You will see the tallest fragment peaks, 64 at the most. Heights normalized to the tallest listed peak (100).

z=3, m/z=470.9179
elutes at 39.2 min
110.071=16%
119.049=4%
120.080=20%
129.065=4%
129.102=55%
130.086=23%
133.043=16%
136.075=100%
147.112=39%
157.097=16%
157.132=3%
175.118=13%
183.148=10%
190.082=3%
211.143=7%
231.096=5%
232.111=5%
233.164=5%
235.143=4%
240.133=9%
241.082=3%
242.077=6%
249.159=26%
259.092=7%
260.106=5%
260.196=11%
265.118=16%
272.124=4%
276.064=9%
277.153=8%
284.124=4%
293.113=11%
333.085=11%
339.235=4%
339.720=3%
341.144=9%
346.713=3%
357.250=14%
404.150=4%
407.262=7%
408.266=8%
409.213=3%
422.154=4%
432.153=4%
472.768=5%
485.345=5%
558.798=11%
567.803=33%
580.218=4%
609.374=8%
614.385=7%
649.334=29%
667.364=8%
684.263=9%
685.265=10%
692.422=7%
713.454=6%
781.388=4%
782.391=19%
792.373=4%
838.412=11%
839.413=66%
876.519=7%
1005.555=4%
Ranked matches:
1) LYEEYVEKPLK - confident
Calculated monoisotopic mass: 1409.7442 Da | Mass error: -8.8 ppm | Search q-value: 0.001 | Protein match: Bromodomain-containing protein 7 (BRD7, Q9NPI1) | Order not fixed by the main ion series: none
Explained peaks:
Imm-Y: 136.075
y1-H2O: 129.102
y1: 147.112
y9^2: 567.803
y10^2: 649.334
a2: 249.159
y1-NH3: 130.086
int YE-CO: 265.118
y3: 357.250
y9-H2O^2: 558.798
int YE: 293.113
y2: 260.196
int PL-CO: 183.148
b2: 277.153
int PL: 211.143
int EE: 259.092
y5: 614.385
y7: 876.519
y6: 713.454
y4: 485.345
int EE-CO: 231.096
int YEE: 422.154
y8: 1005.555
int EE-H2O: 241.082

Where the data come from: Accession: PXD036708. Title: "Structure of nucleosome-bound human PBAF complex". The sample originates from Homo sapiens. The sample: strain: Expi293F; material: purified recombinant PBAF complex bound to acetylated nucleosome; treatment: DSS cross-linking with ADP-BeF3. Proteins were subjected to digestion with trypsin. Precursors were fragmented using HCD; instrument: Q Exactive.